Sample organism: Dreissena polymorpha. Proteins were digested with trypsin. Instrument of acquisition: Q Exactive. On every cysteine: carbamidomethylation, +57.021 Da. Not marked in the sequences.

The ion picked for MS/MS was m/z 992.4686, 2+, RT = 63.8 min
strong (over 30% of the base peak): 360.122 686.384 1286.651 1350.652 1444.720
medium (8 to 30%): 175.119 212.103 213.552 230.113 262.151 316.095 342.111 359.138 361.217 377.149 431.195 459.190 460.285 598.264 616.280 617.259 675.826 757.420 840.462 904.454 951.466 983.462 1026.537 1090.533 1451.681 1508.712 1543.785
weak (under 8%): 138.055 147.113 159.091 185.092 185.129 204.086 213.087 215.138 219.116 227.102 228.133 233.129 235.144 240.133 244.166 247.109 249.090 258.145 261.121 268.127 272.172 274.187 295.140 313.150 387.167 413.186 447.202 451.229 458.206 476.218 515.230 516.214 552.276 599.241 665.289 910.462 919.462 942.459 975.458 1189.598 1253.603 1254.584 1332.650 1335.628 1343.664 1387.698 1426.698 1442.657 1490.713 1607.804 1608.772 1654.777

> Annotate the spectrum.
159.09: Imm-W | 175.12: y1+ | 212.10: b2-H2O+ | 213.09: b2-NH3+ | 219.12: int(M[+15.9949]V-CO) | 227.10: int(PE) | 230.11: b2+ | 233.13: int(PY-CO) | 240.13: int(VGT-H2O) | 247.11: int(M[+15.9949]V) | 249.09: int(TM[+15.9949]) | 258.15: int(VGT) | 261.12: int(PY) | 262.15: y2+ | 313.15: b3-CH4SO+ | 359.14: b3-H2O+ | 360.12: b3-NH3+ | 361.22: y3+ | 377.15: b3+ | 447.20: int(PYW) | 458.21: b4-H2O+ | 459.19: b4-NH3+ | 460.29: y4+ | 476.22: b4+ | 515.23: b5-H2O+ | 516.21: b5-NH3+ | 616.28: b6-H2O+ | 617.26: b6-NH3+ | 675.83: y11++ | 686.38: y6+ | 757.42: y7+ | 840.46: y8-CH4SO+ | 904.45: y8+ | 983.46: parent-H2O++ | 1026.54: y9-CH4SO+ | 1090.53: y9+ | 1189.60: y10-CH4SO+ | 1253.60: y10+ | 1286.65: y11-CH4SO+ | 1332.65: y11-H2O+ | 1350.65: y11+ | 1387.70: y12-CH4SO+ | 1444.72: y13-CH4SO+ | 1490.71: y13-H2O+ | 1508.71: y13+ | 1543.79: y14-CH4SO+

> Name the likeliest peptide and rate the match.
{"QTM[+15.9949]VGTPYWM[+15.9949]APEVVSR": "99%"}

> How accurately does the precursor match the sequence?
m/z calculated: 992.4688. Resulting error: -0.2 ppm.